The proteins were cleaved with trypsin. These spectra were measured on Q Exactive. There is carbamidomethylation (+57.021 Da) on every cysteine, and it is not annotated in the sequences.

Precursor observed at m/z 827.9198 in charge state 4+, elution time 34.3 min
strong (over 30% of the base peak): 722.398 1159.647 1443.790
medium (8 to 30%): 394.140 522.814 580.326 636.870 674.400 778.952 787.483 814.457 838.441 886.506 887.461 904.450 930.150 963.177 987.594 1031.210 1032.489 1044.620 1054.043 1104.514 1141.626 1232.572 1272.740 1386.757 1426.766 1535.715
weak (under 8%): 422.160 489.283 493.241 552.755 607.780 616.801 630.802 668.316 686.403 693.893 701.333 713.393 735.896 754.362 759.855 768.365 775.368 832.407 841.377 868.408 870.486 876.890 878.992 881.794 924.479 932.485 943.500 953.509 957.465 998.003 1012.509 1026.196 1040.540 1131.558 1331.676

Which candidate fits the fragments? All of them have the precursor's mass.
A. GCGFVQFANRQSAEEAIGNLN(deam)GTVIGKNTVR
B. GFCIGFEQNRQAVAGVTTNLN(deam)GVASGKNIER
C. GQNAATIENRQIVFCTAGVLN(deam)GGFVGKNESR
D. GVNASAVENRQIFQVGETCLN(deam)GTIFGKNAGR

A

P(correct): 99%
Fragment annotation: 489.283 y4 | 674.400 y6 +GK | 787.483 y7 +I | 987.594 y9 +TV | 1044.620 y10 +G | 522.814 y10++ | 1159.647 y11 +N(deam) | 580.326 y11++ | 1272.740 y12 +L | 636.870 y12++ | 1386.757 y13 +N | 693.893 y13++ | 1443.790 y14 +G | 722.398 y14++ | 778.952 y15++ +I | 814.457 y16++ +A | 878.992 y17++ +E | 943.500 y18++ +E | 838.441 y24+++ | 887.461 y25+++ +F | 930.150 y26+++ +Q | 963.177 y27+++ +V | 1031.210 y29+++ +GF | 841.377 b15++ | 876.890 b16++ +A | 1012.509 b29+++ | 1141.626 y11-H2O | 1426.766 y14-NH3 | 713.393 y14-H2O++